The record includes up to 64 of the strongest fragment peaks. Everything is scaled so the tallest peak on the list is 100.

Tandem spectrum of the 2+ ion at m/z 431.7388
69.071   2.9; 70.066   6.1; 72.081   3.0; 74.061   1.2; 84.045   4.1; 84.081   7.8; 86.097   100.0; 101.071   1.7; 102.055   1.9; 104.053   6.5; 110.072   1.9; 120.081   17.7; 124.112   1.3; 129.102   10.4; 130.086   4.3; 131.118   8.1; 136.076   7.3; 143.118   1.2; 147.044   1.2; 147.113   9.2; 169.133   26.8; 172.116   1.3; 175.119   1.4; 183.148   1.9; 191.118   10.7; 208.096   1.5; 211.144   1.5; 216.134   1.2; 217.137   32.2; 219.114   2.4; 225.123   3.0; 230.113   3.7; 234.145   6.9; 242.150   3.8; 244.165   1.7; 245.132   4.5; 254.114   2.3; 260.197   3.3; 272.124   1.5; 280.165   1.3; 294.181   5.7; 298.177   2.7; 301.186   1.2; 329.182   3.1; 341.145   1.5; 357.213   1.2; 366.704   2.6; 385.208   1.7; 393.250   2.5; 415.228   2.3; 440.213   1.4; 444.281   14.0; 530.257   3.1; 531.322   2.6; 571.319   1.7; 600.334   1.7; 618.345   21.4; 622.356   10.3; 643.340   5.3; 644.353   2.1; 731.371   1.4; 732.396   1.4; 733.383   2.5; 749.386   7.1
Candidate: IMSSPLSK - confident, 99%
Molecular formula: C37H67N9O12S
Calculated monoisotopic mass: 861.4630 Da
Error: +0.1 ppm
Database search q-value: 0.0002
Observed mass: 861.463 Da
Residues the ladder does not order: P5-L6
Interpreted peaks:
P immonium 70.07
K-NH3 immonium 84.08
L/I immonium 86.10
M immonium 104.05
y1-H2O 129.10
y1-NH3 130.09
y1 147.11
internal PL-CO 183.15
internal PL 211.14
y2-H2O 216.13
a2 217.14
y2 234.15
b2 245.13
internal SSP-H2O 254.11
internal SSP 272.12
internal SPL-H2O 280.17
internal SPL 298.18
internal SSPL 385.21
y4 444.28
y6-H2O 600.33
y6 618.35
y7-H2O 731.37
y7 749.39

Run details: Species in the dataset: Homo sapiens and Mus musculus. The digesting enzyme was trypsin. Run on Q Exactive.